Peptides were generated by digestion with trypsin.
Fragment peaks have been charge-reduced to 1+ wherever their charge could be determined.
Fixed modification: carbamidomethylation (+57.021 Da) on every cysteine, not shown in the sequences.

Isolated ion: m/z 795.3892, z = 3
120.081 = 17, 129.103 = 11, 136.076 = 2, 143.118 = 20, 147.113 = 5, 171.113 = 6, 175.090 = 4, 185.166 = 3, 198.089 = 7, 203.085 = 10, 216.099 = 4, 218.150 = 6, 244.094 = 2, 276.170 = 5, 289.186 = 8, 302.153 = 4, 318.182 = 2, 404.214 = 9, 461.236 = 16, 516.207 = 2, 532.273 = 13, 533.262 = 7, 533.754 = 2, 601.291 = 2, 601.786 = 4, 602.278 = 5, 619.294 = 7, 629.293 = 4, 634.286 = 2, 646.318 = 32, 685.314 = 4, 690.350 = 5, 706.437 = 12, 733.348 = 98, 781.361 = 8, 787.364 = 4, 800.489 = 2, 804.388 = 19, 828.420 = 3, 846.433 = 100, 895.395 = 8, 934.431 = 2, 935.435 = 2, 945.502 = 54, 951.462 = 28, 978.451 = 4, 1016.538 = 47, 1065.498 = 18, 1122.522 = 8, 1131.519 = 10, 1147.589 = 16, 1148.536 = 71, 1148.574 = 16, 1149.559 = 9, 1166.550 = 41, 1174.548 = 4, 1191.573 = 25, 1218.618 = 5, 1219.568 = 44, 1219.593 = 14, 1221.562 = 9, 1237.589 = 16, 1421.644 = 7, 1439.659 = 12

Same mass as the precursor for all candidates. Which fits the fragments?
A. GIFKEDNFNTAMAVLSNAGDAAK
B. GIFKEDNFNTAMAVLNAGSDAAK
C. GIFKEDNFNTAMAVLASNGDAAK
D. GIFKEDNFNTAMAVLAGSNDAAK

Candidate A.

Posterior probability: 99%
Labelled peaks: 120.08 imm(F); 129.10 y1-H2O; 143.12 a2; 147.11 y1; 171.11 b2; 175.09 int AM-CO; 198.09 int NT-H2O; 203.09 int AM; 216.10 int NT; 218.15 y2; 244.09 int AGD; 276.17 int FK; 289.19 y3; 302.15 int MAV; 318.18 b3; 404.21 y4; 461.24 y5; 532.27 y6; 533.26 b9^2; 601.29 y13-NH3^2; 619.29 b11^2; 629.29 y7-NH3; 646.32 y7; 690.35 b6; 733.35 y8; 787.36 b7-NH3; 804.39 b7; 828.42 y9-H2O; 846.43 y9; 934.43 b8-NH3; 935.44 b8-NH3 isotope; 945.50 y10; 951.46 b8; 1016.54 y11; 1065.50 b9; 1147.59 y12; 1148.54 b10-H2O; 1166.55 b10; 1218.62 y13; 1219.57 b11-H2O; 1237.59 b11; 1421.64 b13-H2O; 1439.66 b13